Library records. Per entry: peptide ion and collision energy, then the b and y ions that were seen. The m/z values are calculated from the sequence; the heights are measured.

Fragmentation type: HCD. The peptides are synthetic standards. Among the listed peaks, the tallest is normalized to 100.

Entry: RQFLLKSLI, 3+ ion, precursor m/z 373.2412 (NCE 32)
(132.102,38.3) = y1+
(245.186,3.8) = y2+
(285.167,78.7) = b2+
(332.218,1.7) = y3+
(432.235,100.0) = b3+
(437.269,21.5) = b7++
(460.313,20.5) = y4+
(493.811,3.9) = b8++
(545.319,32.4) = b4+
(573.397,16.5) = y5+
(658.404,39.1) = b5+
(786.498,13.6) = b6+
(873.531,2.1) = b7+

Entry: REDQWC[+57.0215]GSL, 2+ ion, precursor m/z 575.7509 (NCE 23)
(132.102,39.2) = y1+
(219.134,40.5) = y2+
(276.155,30.7) = y3+
(358.162,13.1) = b5++
(401.178,4.6) = b3+
(436.186,32.7) = y4+
(438.177,16.7) = b6++
(466.688,11.0) = b7++
(510.204,34.7) = b8++
(529.237,41.0) = b4+
(622.265,11.2) = y5+
(715.316,85.1) = b5+
(875.346,100.0) = b6+
(932.368,67.2) = b7+
(1019.400,58.6) = b8+

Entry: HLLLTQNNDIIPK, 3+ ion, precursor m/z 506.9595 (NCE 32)
(147.113,14.5) = y1+
(244.166,100.0) = y2+
(251.150,32.4) = b2+
(289.687,1.0) = b5++
(357.250,13.5) = y3+
(364.234,37.2) = b3+
(470.334,5.4) = y4+
(477.318,40.3) = b4+
(525.272,4.9) = b9++
(578.366,10.3) = b5+
(585.361,7.7) = y5+
(699.404,7.3) = y6+
(706.425,7.7) = b6+
(813.446,13.2) = y7+
(820.468,1.8) = b7+
(941.505,1.5) = y8+
(1049.537,13.0) = b9+
(1162.621,6.0) = b10+

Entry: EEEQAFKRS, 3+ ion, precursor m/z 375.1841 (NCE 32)
(259.092,2.9) = b2+
(262.151,45.8) = y2+
(269.161,29.1) = y4++
(304.679,36.0) = y5++
(368.709,8.5) = y6++
(390.246,100.0) = y3+
(433.230,7.3) = y7++
(537.314,96.0) = y4+
(608.352,93.2) = y5+
(736.410,11.8) = y6+

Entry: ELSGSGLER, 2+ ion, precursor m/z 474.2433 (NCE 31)
(175.119,13.6) = y1+
(243.134,8.9) = b2+
(281.153,2.7) = y5++
(304.162,8.2) = y2+
(330.166,0.6) = b3+
(353.180,1.6) = y7++
(387.187,0.6) = b4+
(417.246,6.7) = y3+
(474.267,43.9) = y4+
(531.241,0.3) = b6+
(561.299,27.6) = y5+
(618.321,41.5) = y6+
(705.353,100.0) = y7+
(818.437,3.0) = y8+

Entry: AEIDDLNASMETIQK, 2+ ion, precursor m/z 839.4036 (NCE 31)
(147.113,29.1) = y1+
(201.087,100.0) = b2+
(275.171,31.9) = y2+
(314.171,16.0) = b3+
(388.255,15.2) = y3+
(489.303,32.1) = y4+
(544.225,23.2) = b5+
(618.346,17.4) = y5+
(749.386,28.0) = y6+
(836.418,62.6) = y7+
(907.455,53.5) = y8+
(1021.498,69.7) = y9+
(1134.582,22.1) = y10+
(1249.609,20.2) = y11+
(1364.636,49.8) = y12+
(1477.720,8.9) = y13+

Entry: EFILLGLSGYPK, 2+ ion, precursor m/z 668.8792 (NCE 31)
(147.113,4.3) = y1+
(244.166,54.1) = y2+
(277.118,64.6) = b2+
(390.202,40.3) = b3+
(407.229,6.2) = y3+
(417.740,0.8) = y8++
(464.250,8.3) = y4+
(503.286,11.9) = b4+
(551.282,18.1) = y5+
(616.370,1.8) = b5+
(664.366,10.5) = y6+
(673.392,2.1) = b6+
(721.388,100.0) = y7+
(786.476,0.7) = b7+
(834.472,68.3) = y8+
(947.556,53.3) = y9+
(1060.640,21.1) = y10+

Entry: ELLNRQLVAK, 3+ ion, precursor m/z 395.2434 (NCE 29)
(147.113,68.0) = y1+
(159.113,2.0) = y3++
(218.150,71.0) = y2+
(243.134,3.6) = b2+
(317.218,24.4) = y3+
(357.735,18.9) = y6++
(414.756,100.0) = y7++
(430.302,8.8) = y4+
(471.298,81.0) = y8++
(527.840,6.0) = y9++
(558.361,3.4) = y5+
(714.462,1.0) = y6+
(828.505,1.2) = y7+